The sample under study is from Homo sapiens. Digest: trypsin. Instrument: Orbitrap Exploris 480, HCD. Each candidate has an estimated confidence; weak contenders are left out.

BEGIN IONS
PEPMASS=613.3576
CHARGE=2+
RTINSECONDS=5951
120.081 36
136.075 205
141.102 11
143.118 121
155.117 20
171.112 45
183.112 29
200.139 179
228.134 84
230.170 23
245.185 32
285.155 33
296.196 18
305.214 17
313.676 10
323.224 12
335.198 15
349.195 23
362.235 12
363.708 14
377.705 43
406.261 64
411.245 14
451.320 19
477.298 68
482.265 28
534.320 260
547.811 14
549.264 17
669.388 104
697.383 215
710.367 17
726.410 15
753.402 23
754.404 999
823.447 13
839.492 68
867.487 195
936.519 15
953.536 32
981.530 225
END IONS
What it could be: {"(+304.21)-TAGYGINIL": 0.99}
Elemental formula: C50[13C]7H93N11[15N]2O16; Calculated monoisotopic mass: 1224.7039 Da; Error: -2.6 ppm; Explained intensity: 87%; Source protein: Complement component C9 (C9, P02748); Protein positions: 155-163; Species: Homo sapiens; Order taken from the database: none
Peak annotations:
  136.075 imm. Y
  143.118 int. GI-CO
  171.112 int. GI
  200.139 int. IN-CO
  228.134 int. IN
  245.185 y2
  285.155 int. GIN
  305.214 cleaved tag
  406.261 b1
  477.298 b2
  534.320 b3
  669.388 a4
  697.383 b4
  726.410 a5
  754.404 b5
  839.492 a6
  867.487 b6
  953.536 a7
  981.530 b7